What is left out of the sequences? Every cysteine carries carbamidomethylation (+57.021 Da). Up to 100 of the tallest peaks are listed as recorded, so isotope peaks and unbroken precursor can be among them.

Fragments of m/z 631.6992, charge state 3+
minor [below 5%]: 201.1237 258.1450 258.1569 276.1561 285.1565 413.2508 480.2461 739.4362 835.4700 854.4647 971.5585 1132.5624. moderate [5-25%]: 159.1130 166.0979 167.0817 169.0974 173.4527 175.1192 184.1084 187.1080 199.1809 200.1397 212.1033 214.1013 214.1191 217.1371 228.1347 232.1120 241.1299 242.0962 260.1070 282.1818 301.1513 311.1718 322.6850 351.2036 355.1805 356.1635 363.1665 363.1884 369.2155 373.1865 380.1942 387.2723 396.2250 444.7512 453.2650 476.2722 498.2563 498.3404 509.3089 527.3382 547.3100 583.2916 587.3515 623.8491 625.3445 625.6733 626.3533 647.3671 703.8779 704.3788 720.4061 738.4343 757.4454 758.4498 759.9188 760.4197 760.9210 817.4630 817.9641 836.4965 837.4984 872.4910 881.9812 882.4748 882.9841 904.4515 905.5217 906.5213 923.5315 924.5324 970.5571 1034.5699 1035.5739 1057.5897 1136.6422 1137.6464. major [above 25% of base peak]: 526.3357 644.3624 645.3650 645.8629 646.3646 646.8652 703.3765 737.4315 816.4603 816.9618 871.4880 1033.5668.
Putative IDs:
#1 KGINLPNVSVNLPALSEK (99%)
Molecular formula: C84H145N23O26
Monoisotopic mass: 1892.0731 Da
Share of listed intensity explained: 45%
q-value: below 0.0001
Species: Fusobacterium nucleatum
Stretches of unproven order: K1-N4, P6-N7, E17-K18
Ions assigned: {"159.1130": "internal VS-CO", "169.0974": "b2-NH3", "184.1084": "internal PN-CO", "187.1080": "internal VS", "200.1397": "internal IN-CO", "201.1237": "internal LS", "212.1033": "internal PN", "214.1191": "internal NV", "228.1347": "internal IN", "258.1450": "y2-H2O", "276.1561": "y2", "282.1818": "b3-NH3", "285.1565": "internal GIN", "301.1513": "internal NVS", "311.1718": "internal PNV", "322.6850": "y6^2+", "363.1884": "y3", "369.2155": "b7^2+", "396.2250": "b4-NH3", "413.2508": "b4", "453.2650": "b9-H2O^2+", "476.2722": "y4", "498.2563": "internal PALSE", "498.3404": "a5", "509.3089": "b5-NH3", "526.3357": "b5", "527.3382": "b5 isotope", "547.3100": "y5", "644.3624": "y6", "645.3650": "y6 isotope", "720.4061": "b7-NH3", "737.4315": "b7", "738.4343": "b7 isotope", "739.4362": "b7 2nd isotope", "757.4454": "y7", "758.4498": "y7 isotope", "836.4965": "b8", "837.4984": "b8 isotope", "854.4647": "y8-NH3", "871.4880": "y8", "872.4910": "y8 isotope", "905.5217": "b9-H2O", "906.5213": "b9-H2O isotope", "923.5315": "b9", "924.5324": "b9 isotope", "970.5571": "y9", "971.5585": "y9 isotope", "1057.5897": "y10", "1136.6422": "b11", "1137.6464": "b11 isotope"}
Another precursor seems to contribute: QMLIDTRPTTFAELVR, charge 3, m/z 631.01; its peaks: y1 175.1192, b2 260.1070, y3 387.2723, y5 587.3515, y7 835.4700, y9 1033.5668

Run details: The biological material was derived from Fusobacterium nucleatum subsp. nucleatum ATCC 23726. Sample conditions: strain: ATCC 23726; material: cells; genome: NZ_CP028109.1. Proteins were proteolysed with trypsin. Fragmentation by HCD; spectra measured on Orbitrap Fusion.